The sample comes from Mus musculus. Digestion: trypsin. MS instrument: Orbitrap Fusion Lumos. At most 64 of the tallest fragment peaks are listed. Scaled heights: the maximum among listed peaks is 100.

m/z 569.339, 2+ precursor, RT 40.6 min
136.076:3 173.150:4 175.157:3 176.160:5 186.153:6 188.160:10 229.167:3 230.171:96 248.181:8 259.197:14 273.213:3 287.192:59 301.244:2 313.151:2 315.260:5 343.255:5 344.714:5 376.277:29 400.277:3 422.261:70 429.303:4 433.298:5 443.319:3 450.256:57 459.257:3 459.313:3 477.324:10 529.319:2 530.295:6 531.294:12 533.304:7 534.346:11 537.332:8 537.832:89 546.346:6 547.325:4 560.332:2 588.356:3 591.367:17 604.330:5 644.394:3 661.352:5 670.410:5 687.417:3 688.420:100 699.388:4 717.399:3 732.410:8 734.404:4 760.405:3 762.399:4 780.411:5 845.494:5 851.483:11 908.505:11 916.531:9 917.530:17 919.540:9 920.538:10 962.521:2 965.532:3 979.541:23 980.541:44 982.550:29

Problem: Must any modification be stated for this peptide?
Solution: Yes; a TMT 6/10/11-plex tag on the N-terminus and a TMT 6/10/11-plex tag on K7.

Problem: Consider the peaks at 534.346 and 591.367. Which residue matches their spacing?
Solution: Peak-to-peak difference 57.021; matches glycine (G), residue mass 57.021.

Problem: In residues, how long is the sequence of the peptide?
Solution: 7 amino acid residues.

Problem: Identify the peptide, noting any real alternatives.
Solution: (+229.16)-GYPGGTK(+229.16)
Assignment confidence: 0.99

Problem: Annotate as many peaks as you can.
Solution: {"y1": 376.277, "y2": 477.324, "y3": 534.346, "y4": 591.367, "y5": 688.420, "y5++": 344.714, "y6": 851.483, "b1": 287.192, "b2": 450.256, "b4": 604.330, "b5": 661.352, "b6": 762.399, "y2-H2O": 459.313, "y5-H2O": 670.410, "a1": 259.197, "a2": 422.261, "a6": 734.404, "p-H2O++": 560.332, "internal-PGGT": 313.151, "imm(Y)": 136.076, "intact tag": 230.171}

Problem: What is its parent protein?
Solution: Unconventional myosin-Ie (Myo1e, E9Q634), residues 940 to 946.